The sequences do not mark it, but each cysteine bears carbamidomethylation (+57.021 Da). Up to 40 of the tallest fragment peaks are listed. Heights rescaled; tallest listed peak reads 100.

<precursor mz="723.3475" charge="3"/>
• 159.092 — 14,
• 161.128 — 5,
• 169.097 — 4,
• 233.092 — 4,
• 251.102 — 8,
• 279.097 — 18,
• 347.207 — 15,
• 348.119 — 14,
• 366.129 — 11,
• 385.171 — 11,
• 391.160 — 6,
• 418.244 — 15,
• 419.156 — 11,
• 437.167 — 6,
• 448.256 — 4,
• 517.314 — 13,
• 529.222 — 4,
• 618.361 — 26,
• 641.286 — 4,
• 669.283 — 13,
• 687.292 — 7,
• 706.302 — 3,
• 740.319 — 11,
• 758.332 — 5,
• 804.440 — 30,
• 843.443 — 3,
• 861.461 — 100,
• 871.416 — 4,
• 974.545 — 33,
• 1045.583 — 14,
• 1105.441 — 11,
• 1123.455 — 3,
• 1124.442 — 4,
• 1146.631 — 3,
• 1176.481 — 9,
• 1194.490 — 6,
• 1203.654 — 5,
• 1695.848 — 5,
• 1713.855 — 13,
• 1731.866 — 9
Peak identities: -
Candidates: unidentified
Precursor neutral mass: 2167.021 Da

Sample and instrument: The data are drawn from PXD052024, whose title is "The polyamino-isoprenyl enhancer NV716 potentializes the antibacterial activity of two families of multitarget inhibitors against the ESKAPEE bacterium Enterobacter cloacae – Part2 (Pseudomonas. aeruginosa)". The sample under study is from Pseudomonas aeruginosa BWHPSA046. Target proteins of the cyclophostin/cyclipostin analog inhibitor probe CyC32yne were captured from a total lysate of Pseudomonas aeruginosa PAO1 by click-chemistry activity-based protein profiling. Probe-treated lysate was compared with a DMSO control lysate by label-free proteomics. Conditions of this sample: strain: PAO1; material: total cell lysate; extract: streptavidin enrichment of desthiobiotin-clicked proteins. Proteins were proteolysed with trypsin. Spectra were acquired on Q Exactive Plus. Fragment m/z values are singly charged equivalents where a charge could be assigned, and as recorded otherwise.